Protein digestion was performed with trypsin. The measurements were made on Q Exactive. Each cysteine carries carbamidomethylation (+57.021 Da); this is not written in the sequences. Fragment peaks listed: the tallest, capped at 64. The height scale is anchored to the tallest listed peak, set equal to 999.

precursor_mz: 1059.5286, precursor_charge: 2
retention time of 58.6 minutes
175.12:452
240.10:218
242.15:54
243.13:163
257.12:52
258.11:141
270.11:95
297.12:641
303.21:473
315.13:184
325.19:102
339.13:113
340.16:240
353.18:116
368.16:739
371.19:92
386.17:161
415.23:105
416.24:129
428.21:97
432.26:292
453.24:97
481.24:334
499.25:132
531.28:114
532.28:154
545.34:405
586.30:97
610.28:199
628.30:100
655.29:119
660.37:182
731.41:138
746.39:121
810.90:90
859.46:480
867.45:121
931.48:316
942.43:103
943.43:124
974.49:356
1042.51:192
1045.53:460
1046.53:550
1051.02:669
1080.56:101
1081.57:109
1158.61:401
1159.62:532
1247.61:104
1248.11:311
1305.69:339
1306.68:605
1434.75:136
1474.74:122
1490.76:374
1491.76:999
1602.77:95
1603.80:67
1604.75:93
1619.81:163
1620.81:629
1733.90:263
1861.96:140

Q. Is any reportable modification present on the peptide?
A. Modifications to report: none.

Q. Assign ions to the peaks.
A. {"y1": 175.12, "b2-H2O": 240.10, "int GAL": 242.15, "int LE": 243.13, "int QGA": 257.12, "b2": 258.11, "b3-H2O": 297.12, "y2": 303.21, "b3": 315.13, "b4-H2O": 368.16, "int GALE": 371.19, "b4": 386.17, "y3-NH3": 415.23, "int LEGQ": 428.21, "y3": 432.26, "b5-H2O": 481.24, "b5": 499.25, "y4": 545.34, "b6-H2O": 610.28, "b6": 628.30, "y5": 660.37, "y6": 731.41, "y7": 859.46, "b9-H2O": 942.43, "b9-NH3": 943.43, "y8": 974.49, "y9": 1045.53, "y9 isotope": 1046.53, "parent-NH3++": 1051.02, "y10": 1158.61, "y10 isotope": 1159.62, "y11": 1305.69, "y13": 1490.76, "y14-NH3": 1602.77, "y14": 1619.81}

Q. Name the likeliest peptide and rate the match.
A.
1. EQGALEGQFLADQADIEKR, 99%

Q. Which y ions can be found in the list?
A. y1, y2, y3, y4, y5, y6, y7, y8, y9, y10, y11, y13 and y14.

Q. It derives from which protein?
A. Dipeptidase (MXAN_6589, Q1CY13), residues 441 to 459.

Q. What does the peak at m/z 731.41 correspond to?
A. m/z 731.41 is y6: the last 6 residues (ADIEKR), charge 1+.

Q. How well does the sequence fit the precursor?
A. m/z calculated: 1059.5267. Resulting error: +1.8 ppm.